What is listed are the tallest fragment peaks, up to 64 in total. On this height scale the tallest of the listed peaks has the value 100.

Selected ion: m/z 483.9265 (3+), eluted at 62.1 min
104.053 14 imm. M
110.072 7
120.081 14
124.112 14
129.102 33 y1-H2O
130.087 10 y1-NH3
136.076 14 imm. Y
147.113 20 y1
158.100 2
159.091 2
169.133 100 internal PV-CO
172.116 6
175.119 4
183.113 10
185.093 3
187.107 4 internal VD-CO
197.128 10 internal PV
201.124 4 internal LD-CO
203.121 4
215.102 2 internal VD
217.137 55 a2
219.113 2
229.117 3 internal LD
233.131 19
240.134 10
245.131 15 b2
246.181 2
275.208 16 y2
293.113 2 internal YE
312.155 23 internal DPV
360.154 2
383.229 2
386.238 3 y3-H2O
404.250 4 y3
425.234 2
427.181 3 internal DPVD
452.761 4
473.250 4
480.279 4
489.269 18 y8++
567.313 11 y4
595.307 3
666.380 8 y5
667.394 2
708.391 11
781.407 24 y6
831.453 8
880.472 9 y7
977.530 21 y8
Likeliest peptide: LMLDPVDVYEKK
Probability: 99%
Modified residues: none | Formula: C66H108N14O20S | Calculated monoisotopic mass: 1448.7585 Da | Precursor error: -0.6 ppm | Matched intensity: 75% | Bond coverage: 9 of 11 | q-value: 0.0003 | From protein: Beta-lactamase-related domain-containing protein (DPMN_117232, A0A9D4QUP4) | Location: 218-229 | Organism: Dreissena polymorpha | Neutral mass: 1448.758 Da | Stretches of unproven order: L1-M2, L3-D4

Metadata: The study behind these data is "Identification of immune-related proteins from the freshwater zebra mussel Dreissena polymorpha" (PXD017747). Sample species: Dreissena polymorpha. Enzymatic digestion was performed using trypsin. Instrument for these spectra: Q Exactive HF.